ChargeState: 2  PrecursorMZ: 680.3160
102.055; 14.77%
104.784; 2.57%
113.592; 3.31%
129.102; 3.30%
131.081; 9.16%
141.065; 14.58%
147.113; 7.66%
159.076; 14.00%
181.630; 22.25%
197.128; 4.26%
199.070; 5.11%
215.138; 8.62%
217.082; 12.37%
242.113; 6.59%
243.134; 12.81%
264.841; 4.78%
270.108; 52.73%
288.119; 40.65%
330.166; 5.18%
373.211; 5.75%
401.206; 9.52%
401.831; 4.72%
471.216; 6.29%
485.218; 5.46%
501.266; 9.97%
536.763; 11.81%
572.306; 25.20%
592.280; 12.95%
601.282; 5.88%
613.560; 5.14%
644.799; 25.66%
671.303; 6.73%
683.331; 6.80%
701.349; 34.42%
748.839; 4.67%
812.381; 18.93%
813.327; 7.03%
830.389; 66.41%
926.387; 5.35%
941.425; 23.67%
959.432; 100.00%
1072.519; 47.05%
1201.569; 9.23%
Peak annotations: 147.11: y1, 501.27: y4, 572.31: y5, 701.35: y6, 830.39: y7, 959.43: y8, 1072.52: y9, 536.76: y9++, 1201.57: y10, 601.28: y10++, 644.80: y11++, 159.08: b2, 288.12: b3, 401.21: b4, 129.10: y1-H2O, 683.33: y6-H2O, 812.38: y7-H2O, 941.43: y8-H2O, 471.22: y8-H2O++, 592.28: y10-H2O++, 141.07: b2-H2O, 270.11: b3-H2O, 131.08: a2, 373.21: a4, 671.30: parent-H2O++, 199.07: int SE-H2O, 215.14: int EL-CO, 217.08: int SE, 243.13: int EL, 330.17: int SEL, 102.06: E immonium
First choice: ASELEEEAD[Dehydrated]KEK
Conf.: 60%
Other contenders: ASELEEEADKE[Dehydrated]K [25%]
Localization is not certain.
Protein: DEAD-box ATP-dependent RNA helicase 35 (RH35, Q9LU46)
Location: 35-46
Measured neutral mass: 1358.617 Da

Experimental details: Source species: Arabidopsis thaliana. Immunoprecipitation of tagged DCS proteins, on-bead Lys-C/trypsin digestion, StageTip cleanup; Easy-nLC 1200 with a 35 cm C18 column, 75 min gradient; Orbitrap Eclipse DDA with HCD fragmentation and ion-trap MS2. Recorded for this sample: genotype: DCS2 overexpression (YFP tag); treatment: immunoprecipitation bait DCS2 (YFP tag). The protein sample was treated with trypsin for digestion. Fragmentation used: HCD.